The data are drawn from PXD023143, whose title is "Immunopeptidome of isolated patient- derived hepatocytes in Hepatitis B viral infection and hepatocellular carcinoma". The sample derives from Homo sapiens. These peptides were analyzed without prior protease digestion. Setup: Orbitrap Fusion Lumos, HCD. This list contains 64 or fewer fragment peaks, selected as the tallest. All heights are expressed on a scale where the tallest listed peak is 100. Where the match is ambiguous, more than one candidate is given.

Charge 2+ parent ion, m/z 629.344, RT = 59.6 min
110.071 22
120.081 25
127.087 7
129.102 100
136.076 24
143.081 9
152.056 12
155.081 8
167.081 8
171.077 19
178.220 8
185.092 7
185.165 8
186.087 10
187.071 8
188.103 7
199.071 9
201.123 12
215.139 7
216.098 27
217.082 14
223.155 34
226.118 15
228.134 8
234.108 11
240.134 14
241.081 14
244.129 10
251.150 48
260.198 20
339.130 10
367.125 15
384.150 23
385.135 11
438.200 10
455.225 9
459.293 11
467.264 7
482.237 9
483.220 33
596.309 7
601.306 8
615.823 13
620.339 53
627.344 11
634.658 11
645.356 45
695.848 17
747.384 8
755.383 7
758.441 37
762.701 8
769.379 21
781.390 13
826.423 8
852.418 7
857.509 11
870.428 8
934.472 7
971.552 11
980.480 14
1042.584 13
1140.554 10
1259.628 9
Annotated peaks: 260.198 is y2; 459.293 is y4; 645.356 is y6; 758.441 is y7; 857.509 is y8; 971.552 is y9; 1042.584 is y10; 216.098 is b2; 870.428 is b9; 627.344 is y6-18; 199.071 is b2-17; 384.150 is b4-17; 482.237 is b5-18; 483.220 is b5-17; 596.309 is b6-17; 781.390 is b8-18; 852.418 is b9-18; 980.480 is b10-18; 188.103 is a2; 620.339 is prec-18^2
Assignment: QSANVLGEAQKL (0.99)
Modifications: none
Formula: C53H92N16O19
Theoretical neutral mass: 1256.6725 Da
Intensity explained: 36%
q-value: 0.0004
Protein match: Immunoglobulin G-binding protein A (spa, P38507)
Protein positions: 74-85